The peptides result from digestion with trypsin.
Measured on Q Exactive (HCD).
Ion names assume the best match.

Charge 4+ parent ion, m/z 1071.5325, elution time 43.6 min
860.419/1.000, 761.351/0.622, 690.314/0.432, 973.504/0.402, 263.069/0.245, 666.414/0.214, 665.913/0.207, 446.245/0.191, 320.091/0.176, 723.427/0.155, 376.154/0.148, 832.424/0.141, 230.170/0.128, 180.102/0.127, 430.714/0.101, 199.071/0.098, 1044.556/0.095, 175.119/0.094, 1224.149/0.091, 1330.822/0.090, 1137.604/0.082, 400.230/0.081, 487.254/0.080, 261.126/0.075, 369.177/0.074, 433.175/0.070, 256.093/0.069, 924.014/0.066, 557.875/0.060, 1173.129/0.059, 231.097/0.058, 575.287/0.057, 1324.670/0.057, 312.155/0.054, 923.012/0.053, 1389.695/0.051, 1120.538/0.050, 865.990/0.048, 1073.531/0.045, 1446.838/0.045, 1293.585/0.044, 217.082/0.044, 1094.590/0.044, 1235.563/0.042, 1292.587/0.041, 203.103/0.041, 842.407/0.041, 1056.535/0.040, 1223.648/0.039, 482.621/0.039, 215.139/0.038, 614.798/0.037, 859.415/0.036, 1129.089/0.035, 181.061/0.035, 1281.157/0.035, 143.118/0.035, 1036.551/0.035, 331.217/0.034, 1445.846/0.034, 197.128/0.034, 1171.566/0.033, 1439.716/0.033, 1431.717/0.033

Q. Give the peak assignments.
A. 175.119 [y_1], 400.230 [y_3], 557.875 [y_5++], 1330.822 [y_7], 665.913 [y_7++], 1445.846 [y_8], 723.427 [y_8++], 482.621 [y_8+++], 865.990 [y_11++], 923.012 [y_12++], 1044.556 [y_14++], 1137.604 [y_16++], 1173.129 [y_17++], 1223.648 [y_18++], 1281.157 [y_19++], 1324.670 [y_20++], 1439.716 [y_22++], 331.217 [b_1], 446.245 [b_2], 575.287 [b_3], 690.314 [b_4], 761.351 [b_5], 860.419 [b_6], 973.504 [b_7], 1120.538 [b_8], 1235.563 [b_9], 1292.587 [b_10], 1129.089 [y_16-NH3++], 842.407 [b_6-H2O], 1056.535 [b_8-CH4SO], 1171.566 [b_9-CH4SO], 832.424 [a_6], 197.128 [internal-LT-H2O], 199.071 [internal-ES-H2O], 203.103 [internal-TE-CO], 215.139 [internal-LT], 217.082 [internal-ES], 231.097 [internal-TE], 261.126 [internal-LM[+15.9949]], 263.069 [internal-M[+15.9949]D], 320.091 [internal-M[+15.9949]DG], 376.154 [internal-LM[+15.9949]D], 433.175 [internal-LM[+15.9949]DG], 230.170 [cleaved tag], 666.414 [y_7++ isotope], 1224.149 [y_18++ isotope], 1293.585 [b_10 isotope], 1446.838 [y_8 isotope]

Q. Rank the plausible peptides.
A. [+229.1629]-TDEDAVLM[+15.9949]DGLTESDTASVNENGLDDSEK[+229.1629]K[+229.1629]PQR
Match probability: 0.99
Competing matches: nothing close